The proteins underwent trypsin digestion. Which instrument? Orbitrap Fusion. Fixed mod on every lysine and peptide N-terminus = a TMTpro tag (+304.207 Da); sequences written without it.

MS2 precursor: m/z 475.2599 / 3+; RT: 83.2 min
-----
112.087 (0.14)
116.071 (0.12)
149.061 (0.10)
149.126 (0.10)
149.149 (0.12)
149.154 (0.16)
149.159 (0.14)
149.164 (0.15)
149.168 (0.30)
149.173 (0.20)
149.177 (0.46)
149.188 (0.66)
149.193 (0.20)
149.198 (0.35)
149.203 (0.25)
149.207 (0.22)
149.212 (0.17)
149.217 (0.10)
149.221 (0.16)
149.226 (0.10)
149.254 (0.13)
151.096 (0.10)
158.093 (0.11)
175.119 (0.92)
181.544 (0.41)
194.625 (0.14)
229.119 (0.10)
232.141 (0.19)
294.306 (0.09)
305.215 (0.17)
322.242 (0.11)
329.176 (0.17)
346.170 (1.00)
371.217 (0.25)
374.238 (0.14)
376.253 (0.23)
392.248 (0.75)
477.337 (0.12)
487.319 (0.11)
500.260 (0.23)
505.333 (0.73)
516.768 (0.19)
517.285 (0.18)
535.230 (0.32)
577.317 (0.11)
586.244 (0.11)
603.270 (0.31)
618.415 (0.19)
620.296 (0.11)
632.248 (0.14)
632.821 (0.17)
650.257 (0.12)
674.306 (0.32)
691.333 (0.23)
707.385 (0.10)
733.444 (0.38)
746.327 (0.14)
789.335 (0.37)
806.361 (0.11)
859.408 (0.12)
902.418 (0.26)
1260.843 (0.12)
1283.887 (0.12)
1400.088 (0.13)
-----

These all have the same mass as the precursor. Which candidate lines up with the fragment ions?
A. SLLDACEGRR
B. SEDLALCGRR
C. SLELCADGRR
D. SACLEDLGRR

Best fit: A
The matched b and y ions number 12 for A, 4 for B, 5 for C and 4 for D.

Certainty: very strong, 99%
What each peak is: y1 at 175.119, y3^2 at 194.625, y4 at 517.285, y5 at 620.296, y6 at 691.333, y6^2 at 346.170, y7 at 806.361, y9^2 at 516.768, b1 at 392.248, b2 at 505.333, b3 at 618.415, b4 at 733.444, y1-NH3 at 158.093, y3-NH3 at 371.217, y4-NH3 at 500.260, y5-NH3 at 603.270, y6-NH3 at 674.306, y7-NH3 at 789.335, y8-NH3 at 902.418, b2-H2O at 487.319, a2 at 477.337, LD internal at 229.119, imm R-NH3 at 112.087, intact tag at 305.215